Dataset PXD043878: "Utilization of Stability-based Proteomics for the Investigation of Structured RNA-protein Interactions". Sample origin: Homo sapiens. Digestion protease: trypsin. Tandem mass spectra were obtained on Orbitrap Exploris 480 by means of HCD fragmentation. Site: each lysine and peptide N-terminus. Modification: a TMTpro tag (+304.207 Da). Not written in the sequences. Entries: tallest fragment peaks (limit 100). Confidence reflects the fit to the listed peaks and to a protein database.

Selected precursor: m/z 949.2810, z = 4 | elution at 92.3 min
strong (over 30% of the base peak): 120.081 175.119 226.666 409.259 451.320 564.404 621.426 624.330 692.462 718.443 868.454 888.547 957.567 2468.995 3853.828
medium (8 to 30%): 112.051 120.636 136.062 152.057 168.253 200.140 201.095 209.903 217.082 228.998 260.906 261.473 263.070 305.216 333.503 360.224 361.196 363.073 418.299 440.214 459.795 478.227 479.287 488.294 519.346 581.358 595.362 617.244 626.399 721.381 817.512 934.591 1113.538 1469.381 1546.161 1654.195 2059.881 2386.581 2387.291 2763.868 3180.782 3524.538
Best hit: LTAQVASLTSELTTLNATIQQQDQELAGLK, fairly high, 90%
Modifications: only the fixed ones; Intensity explained: 33%; Bond coverage: 10 of 29; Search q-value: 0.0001; Species: Homo sapiens; Neutral mass: 3793.095 Da; Order taken from the database: A3-Q4, S7-Q24, E25-L26
Peak annotations: [(451.320, "y1"), (718.443, "b4"), (621.426, "y3"), (692.462, "y4"), (888.547, "b6"), (564.404, "y2"), (957.567, "b7-H2O"), (817.512, "b5"), (305.216, "intact tag"), (519.346, "b2"), (934.591, "y6"), (418.299, "b1")]